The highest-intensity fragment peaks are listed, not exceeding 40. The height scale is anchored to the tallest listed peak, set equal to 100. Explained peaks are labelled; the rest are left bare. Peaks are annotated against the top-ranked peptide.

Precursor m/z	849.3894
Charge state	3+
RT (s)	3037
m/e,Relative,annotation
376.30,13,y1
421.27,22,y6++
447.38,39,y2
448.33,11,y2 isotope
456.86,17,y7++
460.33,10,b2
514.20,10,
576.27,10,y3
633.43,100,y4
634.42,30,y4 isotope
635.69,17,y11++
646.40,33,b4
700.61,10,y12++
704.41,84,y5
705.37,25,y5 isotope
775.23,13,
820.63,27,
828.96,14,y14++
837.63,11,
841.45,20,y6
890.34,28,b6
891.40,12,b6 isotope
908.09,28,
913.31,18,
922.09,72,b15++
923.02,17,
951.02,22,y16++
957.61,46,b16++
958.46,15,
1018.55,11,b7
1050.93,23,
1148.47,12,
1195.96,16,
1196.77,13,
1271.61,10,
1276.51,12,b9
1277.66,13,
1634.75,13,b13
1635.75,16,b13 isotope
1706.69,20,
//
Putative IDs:
  [+229.1629]-TEADEDQEEAGDDAHAGEAK[+229.1629], probability 99%
Molecular formula: C97[13C]8H162N26[15N]2O45 | Calculated monoisotopic mass: 2545.1458 Da | Precursor error: +0.2 ppm | Share of listed intensity explained: 74% | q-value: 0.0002 | Protein match: Methionine aminopeptidase 2 (PAPYR_4890, A0ABQ8UIP8) | Organism: Paratrimastix pyriformis | Precursor neutral mass: 2545.146 Da | Stretches of unproven order: T1-E2, A3-D4, E5-D6, A10-D13

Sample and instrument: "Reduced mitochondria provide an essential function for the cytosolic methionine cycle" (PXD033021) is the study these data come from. The sample comes from Paratrimastix pyriformis. The study maps the subcellular proteome of the free-living anaerobic flagellate Paratrimastix pyriformis, which has reduced mitochondria, using LOPIT. Differential centrifugation fractions were TMT-labelled, pooled into one multiplex and split into high-pH reversed-phase fractions, to assign proteins to organelles including those of one-carbon folate metabolism. Experimental condition: material: cells; tmt channels: differential centrifugation subcellular fractions (LOPIT). Proteins were proteolysed with trypsin. Which instrument and fragmentation? Orbitrap Fusion and CID. Fragment tolerance: 0.5 m/z.